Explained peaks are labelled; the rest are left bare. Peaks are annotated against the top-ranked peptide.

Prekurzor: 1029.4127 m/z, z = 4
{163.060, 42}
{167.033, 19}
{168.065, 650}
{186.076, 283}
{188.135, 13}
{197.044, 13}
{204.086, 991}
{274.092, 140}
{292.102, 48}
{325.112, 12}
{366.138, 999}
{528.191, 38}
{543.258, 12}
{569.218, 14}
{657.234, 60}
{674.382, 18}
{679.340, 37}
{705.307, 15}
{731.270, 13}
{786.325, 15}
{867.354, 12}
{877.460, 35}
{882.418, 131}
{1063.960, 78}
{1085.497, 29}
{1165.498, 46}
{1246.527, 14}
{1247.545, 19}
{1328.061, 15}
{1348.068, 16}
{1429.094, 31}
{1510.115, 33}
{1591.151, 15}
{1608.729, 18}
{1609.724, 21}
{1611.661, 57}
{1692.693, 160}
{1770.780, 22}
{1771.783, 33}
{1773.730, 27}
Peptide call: no reliable match

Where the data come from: Protease used: trypsin. Precursors were fragmented using HCD.